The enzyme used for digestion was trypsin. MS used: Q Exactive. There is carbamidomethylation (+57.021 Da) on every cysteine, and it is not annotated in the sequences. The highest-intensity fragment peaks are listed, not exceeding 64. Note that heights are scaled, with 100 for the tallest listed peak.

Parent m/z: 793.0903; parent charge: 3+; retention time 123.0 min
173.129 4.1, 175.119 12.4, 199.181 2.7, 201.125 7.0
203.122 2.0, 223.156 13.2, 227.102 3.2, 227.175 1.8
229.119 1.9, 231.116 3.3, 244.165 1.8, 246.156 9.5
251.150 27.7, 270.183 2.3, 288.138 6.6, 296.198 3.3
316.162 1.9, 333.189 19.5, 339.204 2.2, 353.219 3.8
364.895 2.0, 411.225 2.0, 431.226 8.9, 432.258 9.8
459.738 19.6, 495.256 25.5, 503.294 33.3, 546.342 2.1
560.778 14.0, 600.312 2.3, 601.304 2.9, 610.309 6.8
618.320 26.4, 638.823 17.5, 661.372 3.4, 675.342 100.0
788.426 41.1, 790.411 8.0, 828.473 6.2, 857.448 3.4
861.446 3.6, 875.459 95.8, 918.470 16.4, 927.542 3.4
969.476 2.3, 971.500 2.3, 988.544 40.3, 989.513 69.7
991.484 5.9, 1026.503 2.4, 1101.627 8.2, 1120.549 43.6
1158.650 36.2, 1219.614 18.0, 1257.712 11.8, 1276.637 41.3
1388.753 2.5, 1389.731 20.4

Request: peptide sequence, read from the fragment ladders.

From precursor m/z 793.0903 and charge 3+, the neutral mass comes to 2376.249 Da.

Take water plus a proton (19.018) as the start and read the y series from the C-terminus:
y1 175.119: +156.101 = R
y2 246.156: +71.037 = A
y3 333.189: +87.033 = S
y4 432.258: +99.069 = V
y5 503.294: +71.036 = A
y6 618.320: +115.026 = D
y7 675.342: +57.022 = G
y8 788.426: +113.084 = L/I
y9 875.459: +87.033 = S
y10 988.544: +113.085 = L/I
y11 1101.627: +113.083 = L/I
y12 1158.650: +57.023 = G
y13 1257.712: +99.062 = V
y14 1388.753: +131.041 = M
Remainder from the last y ion to MH+: 988.50 = a gap that this step does not resolve

b ions, from the N-terminus, starting at a proton (1.007):
b2 251.150: +250.143 = possibly H + L/I (order not shown)
b? 546.342: +295.192 = a gap that this step does not resolve
b? 661.372: +115.030 = D
b? 790.411: +129.039 = E
b? 861.446: +71.035 = A
b? 918.470: +57.024 = G
b? 989.513: +71.043 = A
b? 1120.549: +131.036 = M
b? 1219.614: +99.065 = V
b? 1276.637: +57.023 = G
b? 1389.731: +113.094 = L/I

These steps get as far as [gap 250.143][gap 295.192]DEAGAMVGLLSLGDAVSAR, leaving the gaps open. Read L as L or I.

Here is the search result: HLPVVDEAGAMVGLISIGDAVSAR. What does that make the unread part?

- HL: calculated 250.143, observed 250.143
- PVV: calculated 295.190, observed 295.192
Total: 2376.247 Da calculated, 2376.249 Da from the precursor.

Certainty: 99%
Matched peaks:
173.129,int IS-CO
175.119,y1
199.181,int LI-CO
201.125,int IS
203.122,int MV-CO
223.156,a2
227.175,int LI
231.116,int MV
246.156,y2
251.150,b2
270.183,int VGL
288.138,int MVG
296.198,int PVV
316.162,y3-NH3
333.189,y3
411.225,int PVVD
431.226,b8²⁺
432.258,y4
459.738,b9²⁺
495.256,b10²⁺
503.294,y5
546.342,b5
560.778,b11²⁺
600.312,y6-H2O
610.309,b12²⁺
618.320,y6
638.823,b13²⁺
661.372,b6
675.342,y7
788.426,y8
790.411,b7
857.448,y9-H2O
861.446,b8
875.459,y9
918.470,b9
971.500,b10-H2O
988.544,y10
989.513,b10
1101.627,y11
1120.549,b11
1158.650,y12
1219.614,b12
1257.712,y13
1276.637,b13
1388.753,y14
1389.731,b14